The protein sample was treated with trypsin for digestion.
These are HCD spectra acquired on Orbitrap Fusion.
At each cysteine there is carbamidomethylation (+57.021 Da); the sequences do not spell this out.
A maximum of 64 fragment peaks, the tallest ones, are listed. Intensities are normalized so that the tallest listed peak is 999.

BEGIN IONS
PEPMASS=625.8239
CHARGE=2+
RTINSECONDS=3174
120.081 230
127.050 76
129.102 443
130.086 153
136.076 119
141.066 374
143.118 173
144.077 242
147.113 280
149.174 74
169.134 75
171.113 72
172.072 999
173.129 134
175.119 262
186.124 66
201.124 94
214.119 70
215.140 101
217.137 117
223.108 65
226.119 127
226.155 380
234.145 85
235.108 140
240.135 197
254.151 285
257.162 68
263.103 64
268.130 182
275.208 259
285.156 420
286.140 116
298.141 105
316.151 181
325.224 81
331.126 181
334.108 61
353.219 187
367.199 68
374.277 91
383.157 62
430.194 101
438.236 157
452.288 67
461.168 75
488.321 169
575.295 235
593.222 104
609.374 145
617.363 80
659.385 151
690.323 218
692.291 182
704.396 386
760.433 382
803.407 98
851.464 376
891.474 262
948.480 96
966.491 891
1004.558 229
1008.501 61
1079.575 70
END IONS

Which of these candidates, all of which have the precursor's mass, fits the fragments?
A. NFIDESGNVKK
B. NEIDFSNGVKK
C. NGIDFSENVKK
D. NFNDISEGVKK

C (NGIDFSENVKK). Matches among the b and y ions: 4 for A, 3 for B, 11 for C and 3 for D.

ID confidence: 99%
Fragment ions: 120.08 is imm F | 129.10 is y_1-H2O | 130.09 is y_1-NH3 | 143.12 is int(GI-CO) | 144.08 is a_2 | 147.11 is y_1 | 171.11 is int(GI) | 172.07 is b_2 | 186.12 is int(NV-CO) | 214.12 is int(NV) | 235.11 is int(FS) | 257.16 is a_3 | 263.10 is int(DF) | 268.13 is b_3-NH3 | 275.21 is y_2 | 285.16 is b_3 | 286.14 is int(GID) | 331.13 is int(SEN) | 374.28 is y_3 | 383.16 is b_4-NH3 | 430.19 is int(SENV) | 488.32 is y_4 | 617.36 is y_5 | 704.40 is y_6 | 851.46 is y_7 | 948.48 is y_8-H2O | 966.49 is y_8 | 1079.58 is y_9
Likely co-fragmented peptide: ISDMLNHAGYK [z=2] - 201.12 is b_2 | 316.15 is b_3 | 367.20 is y_3 | 438.24 is y_4 | 575.30 is y_5